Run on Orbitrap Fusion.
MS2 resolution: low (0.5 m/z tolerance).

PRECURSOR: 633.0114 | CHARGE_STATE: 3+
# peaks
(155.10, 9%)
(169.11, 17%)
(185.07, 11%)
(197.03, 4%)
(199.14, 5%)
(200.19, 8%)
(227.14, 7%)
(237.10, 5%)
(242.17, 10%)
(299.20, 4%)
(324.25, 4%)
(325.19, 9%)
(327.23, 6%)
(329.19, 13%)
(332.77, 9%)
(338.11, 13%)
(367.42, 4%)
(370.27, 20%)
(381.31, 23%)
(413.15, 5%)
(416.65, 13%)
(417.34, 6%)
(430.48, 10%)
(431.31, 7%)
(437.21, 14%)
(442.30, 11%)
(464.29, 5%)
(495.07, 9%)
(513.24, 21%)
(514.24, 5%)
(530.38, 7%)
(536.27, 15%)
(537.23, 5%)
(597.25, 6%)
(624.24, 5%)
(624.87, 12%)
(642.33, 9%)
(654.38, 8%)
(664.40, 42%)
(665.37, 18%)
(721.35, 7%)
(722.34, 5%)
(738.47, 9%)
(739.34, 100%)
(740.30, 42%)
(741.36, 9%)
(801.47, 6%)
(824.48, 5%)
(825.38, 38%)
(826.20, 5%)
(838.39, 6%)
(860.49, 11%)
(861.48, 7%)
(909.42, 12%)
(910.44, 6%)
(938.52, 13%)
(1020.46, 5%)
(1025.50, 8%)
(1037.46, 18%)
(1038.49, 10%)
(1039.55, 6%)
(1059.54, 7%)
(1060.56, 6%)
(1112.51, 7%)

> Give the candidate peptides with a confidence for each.
TVHVVQPVQAVPEGEAAR(+10.01) (99%)

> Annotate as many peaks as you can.
y1 (185.07), y3 (327.23), y5 (513.24), y6 (642.33), y7 (739.34), y7²⁺ (370.27), y8 (838.39), y9 (909.42), y10 (1037.46), b3 (338.11), b4 (437.21), b5 (536.27), b6 (664.40), b6²⁺ (332.77), b7²⁺ (381.31), b8 (860.49), b10 (1059.54), b10²⁺ (530.38), y6-H2O (624.24), y10-NH3 (1020.46), y5 isotope (514.24), b5 isotope (537.23), b6 isotope (665.37), y7 isotope (740.30), b8 isotope (861.48), y9 isotope (910.44), y10 isotope (1038.49)

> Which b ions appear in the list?
b3, b4, b5, b6, b7, b8 and b10.

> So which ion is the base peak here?
m/z 739.34 is assigned as y7, that is, the last 7 residues (PEGEAAR), charge 1+.

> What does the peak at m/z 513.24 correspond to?
The ion y5 gives the peak at m/z 513.24; it corresponds to the last 5 residues (GEAAR), charge 1+.